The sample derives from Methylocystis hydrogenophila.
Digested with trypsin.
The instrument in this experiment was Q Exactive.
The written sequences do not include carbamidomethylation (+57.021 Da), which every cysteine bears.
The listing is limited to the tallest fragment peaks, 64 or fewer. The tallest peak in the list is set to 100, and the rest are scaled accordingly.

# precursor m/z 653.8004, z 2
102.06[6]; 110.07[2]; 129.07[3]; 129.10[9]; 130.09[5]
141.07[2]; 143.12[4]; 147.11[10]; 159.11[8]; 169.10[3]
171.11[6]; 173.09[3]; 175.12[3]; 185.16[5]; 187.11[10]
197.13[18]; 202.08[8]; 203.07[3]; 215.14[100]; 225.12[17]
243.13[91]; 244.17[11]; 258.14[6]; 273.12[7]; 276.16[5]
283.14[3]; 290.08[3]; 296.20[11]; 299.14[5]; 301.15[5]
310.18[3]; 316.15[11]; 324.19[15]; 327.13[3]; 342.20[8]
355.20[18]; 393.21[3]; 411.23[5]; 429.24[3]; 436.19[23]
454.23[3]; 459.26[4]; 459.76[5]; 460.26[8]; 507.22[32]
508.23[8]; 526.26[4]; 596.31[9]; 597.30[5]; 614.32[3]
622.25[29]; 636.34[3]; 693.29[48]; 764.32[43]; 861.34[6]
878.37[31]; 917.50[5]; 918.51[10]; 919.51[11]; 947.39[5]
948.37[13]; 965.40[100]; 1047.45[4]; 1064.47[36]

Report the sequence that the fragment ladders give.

The uncharged mass of the precursor at m/z 653.8004 (2+) is 1305.586 Da.

Take water plus a proton (19.018) as the start and read the y series from the C-terminus:
y1 147.11: +128.09 = K
y2 276.16: +129.05 = E
y3 436.19: +160.03 = C(+57.02)
y4 507.22: +71.03 = A
y5 622.25: +115.03 = D
y6 693.29: +71.04 = A
y7 764.32: +71.03 = A
y8 878.37: +114.05 = N
y9 965.40: +87.03 = S
y10 1064.47: +99.07 = V
From the last y ion up to MH+: 242.12 = perhaps E + L/I, or K + N (order unknown)

b ladder, starting at 1.007 for a proton, read from the N-terminus:
b2 243.13: +242.12 = perhaps E + L/I, or K + N (order unknown)
b3 342.20: +99.07 = V
b4 429.24: +87.04 = S
b6 614.32: +185.08 = perhaps A + N, or G + Q (order unknown)

The steps fix <gap 242.12>VSNAADACEK, where a mass stands for residues that they leave open.

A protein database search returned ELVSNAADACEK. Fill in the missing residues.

EL weighs 242.127, for the gap of 242.12.
Peptide mass: 1305.587 Da (calculated).

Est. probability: 99%
Assignments: {"y9": 965.40, "a2": 215.14, "b2": 243.13, "y6": 693.29, "y7": 764.32, "y10": 1064.47, "y4": 507.22, "y8": 878.37, "y5": 622.25, "y3": 436.19, "b2-H2O": 225.12, "b3-H2O": 324.19, "y9-NH3": 948.37, "int. VS": 187.11, "y1": 147.11, "b6-H2O": 596.31, "y1-H2O": 129.10, "int. VS-CO": 159.11, "int. SN": 202.08, "b3": 342.20, "int. SNA": 273.12, "a1": 102.06, "y2-H2O": 258.14, "y8-NH3": 861.34, "y2": 276.16, "y9-H2O": 947.39, "y1-NH3": 130.09, "int. VSN": 301.15, "int. VS-H2O": 169.10, "int. VSN-H2O": 283.14, "int. CE": 290.08, "b6": 614.32, "b4": 429.24}